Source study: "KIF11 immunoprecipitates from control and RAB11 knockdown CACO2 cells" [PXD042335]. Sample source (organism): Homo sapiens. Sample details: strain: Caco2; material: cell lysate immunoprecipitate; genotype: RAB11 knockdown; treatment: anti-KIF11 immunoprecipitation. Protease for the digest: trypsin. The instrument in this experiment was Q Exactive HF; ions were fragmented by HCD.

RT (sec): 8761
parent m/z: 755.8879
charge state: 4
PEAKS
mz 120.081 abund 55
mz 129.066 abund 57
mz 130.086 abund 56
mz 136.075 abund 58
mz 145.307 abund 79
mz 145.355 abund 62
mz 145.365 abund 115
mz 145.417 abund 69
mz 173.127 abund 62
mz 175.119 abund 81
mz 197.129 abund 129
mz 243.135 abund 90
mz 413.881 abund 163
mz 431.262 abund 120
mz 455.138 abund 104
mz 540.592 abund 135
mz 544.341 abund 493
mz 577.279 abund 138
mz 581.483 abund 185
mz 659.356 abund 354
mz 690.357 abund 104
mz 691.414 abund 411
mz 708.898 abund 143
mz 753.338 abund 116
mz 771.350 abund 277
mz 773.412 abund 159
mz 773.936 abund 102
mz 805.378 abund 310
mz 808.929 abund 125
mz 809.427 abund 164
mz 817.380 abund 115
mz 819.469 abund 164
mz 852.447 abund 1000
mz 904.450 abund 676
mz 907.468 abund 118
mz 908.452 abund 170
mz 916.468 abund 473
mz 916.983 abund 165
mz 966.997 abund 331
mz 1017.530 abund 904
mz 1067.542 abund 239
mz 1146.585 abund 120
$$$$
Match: QIEESTTVVTTQSAEVGAAETTLTELRR
Assignment confidence: 0.90
Also possible: nothing close
PTMs: none | Calculated monoisotopic mass: 3019.5310 Da | Mass error: -2.8 ppm | Explained intensity: 48% | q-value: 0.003 | Measured neutral mass: 3019.522 Da | Cleavage: one end was not made by the enzyme
Explained peaks: 129.066 = int. GA; 175.119 = y1; 243.135 = int. IE; 659.356 = y12 2+; 708.898 = y13 2+; 771.350 = b7-H2O; 773.412 = y14 2+; 808.929 = y15 2+; 809.427 = y15 2+ isotope; 852.447 = y16 2+; 907.468 = y17-H2O 2+; 916.468 = y17 2+; 966.997 = y18 2+; 1017.530 = y19 2+